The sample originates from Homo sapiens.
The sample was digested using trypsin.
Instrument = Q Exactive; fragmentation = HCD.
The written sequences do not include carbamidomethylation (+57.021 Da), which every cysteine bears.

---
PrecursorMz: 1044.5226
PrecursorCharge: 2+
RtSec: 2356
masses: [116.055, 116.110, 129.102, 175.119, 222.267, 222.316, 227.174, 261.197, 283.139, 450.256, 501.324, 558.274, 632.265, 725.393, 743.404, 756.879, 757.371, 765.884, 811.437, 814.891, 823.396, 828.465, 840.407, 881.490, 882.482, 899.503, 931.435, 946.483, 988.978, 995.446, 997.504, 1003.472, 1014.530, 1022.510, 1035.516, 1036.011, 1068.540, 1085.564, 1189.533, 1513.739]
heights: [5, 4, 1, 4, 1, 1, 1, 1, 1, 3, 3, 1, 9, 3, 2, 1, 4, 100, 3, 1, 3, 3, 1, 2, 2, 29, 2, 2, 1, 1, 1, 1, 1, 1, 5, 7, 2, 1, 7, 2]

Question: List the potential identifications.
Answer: LLSEDPANYADAPTEGIRR - 99%

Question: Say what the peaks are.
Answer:
- y1, 175.119
- b2, 227.174
- internal-PAN, 283.139
- y4, 501.324
- b5, 558.274
- internal-PANYAD, 632.265
- y14-H2O++, 756.879
- y14-NH3++, 757.371
- y14++, 765.884
- y7-NH3, 811.437
- y15-NH3++, 814.891
- y15++, 823.396
- y7, 828.465
- b8, 840.407
- y8-H2O, 881.490
- y8-NH3, 882.482
- y8, 899.503
- y17++, 931.435
- y9-NH3, 997.504
- b9, 1003.472
- y9, 1014.530
- p-H2O++, 1035.516
- p-NH3++, 1036.011
- y10-NH3, 1068.540
- y10, 1085.564
- b11, 1189.533
- y14-NH3, 1513.739

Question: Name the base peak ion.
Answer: m/z 765.884 is y14++: the last 14 residues (PANYADAPTEGIRR), charge 2+.

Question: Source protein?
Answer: 5-oxoprolinase (OPLAH, O14841), residues 35 to 53.

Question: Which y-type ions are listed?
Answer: y1, y4, y7, y8, y9, y10, y14, y15 and y17.